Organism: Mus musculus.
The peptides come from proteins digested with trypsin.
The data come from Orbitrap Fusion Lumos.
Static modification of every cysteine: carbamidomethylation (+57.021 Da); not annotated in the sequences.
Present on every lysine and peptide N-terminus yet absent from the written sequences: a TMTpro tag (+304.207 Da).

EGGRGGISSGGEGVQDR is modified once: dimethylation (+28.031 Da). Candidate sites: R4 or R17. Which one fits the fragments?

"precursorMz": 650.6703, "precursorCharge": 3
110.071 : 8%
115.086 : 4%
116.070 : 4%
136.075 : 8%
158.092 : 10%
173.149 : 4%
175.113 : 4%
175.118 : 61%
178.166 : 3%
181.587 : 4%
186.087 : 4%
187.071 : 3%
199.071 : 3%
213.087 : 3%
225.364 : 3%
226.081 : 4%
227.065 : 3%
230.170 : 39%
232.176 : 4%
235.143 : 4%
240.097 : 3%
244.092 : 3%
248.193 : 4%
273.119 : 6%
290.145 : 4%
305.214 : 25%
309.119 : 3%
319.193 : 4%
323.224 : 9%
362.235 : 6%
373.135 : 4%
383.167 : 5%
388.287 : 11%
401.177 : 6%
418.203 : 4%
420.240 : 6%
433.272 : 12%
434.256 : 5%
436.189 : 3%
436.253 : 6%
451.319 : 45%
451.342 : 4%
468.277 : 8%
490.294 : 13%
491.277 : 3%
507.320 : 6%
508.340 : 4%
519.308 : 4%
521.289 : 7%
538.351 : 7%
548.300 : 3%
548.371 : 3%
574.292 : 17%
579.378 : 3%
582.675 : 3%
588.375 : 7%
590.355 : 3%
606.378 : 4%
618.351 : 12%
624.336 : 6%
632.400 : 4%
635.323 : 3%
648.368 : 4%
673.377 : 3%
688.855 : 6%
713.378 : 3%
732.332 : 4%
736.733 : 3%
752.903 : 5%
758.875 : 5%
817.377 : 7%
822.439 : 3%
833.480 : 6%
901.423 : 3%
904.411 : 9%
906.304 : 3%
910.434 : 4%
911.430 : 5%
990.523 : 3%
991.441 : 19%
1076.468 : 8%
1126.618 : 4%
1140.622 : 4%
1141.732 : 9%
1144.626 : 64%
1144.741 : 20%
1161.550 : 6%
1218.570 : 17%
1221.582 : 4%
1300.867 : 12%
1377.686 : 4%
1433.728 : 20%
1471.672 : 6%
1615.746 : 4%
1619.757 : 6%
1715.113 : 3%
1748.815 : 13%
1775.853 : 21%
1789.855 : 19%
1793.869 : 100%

The peptide is EGGR[+28.0313]GGISSGGEGVQDR; the site is R4. The ion evidence from y1 at 175.118, y10 at 991.441 and b13 at 1433.728 matches a modified R4 and not a modification on R17.

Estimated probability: 0.90
Marked peaks: 158.092 [y1-NH3], 175.118 [y1], 226.081 [internal-GGE-H2O], 244.092 [internal-GGE], 273.119 [y2-NH3], 290.145 [y2], 305.214 [whole tag], 401.177 [y3-NH3], 418.203 [y3], 434.256 [b1], 491.277 [b2], 548.300 [b3], 574.292 [y5], 624.336 [b11 2+], 688.855 [b12 2+], 758.875 [y16 2+], 817.377 [y8], 904.411 [y9], 991.441 [y10], 1161.550 [y12], 1218.570 [y13], 1433.728 [b13]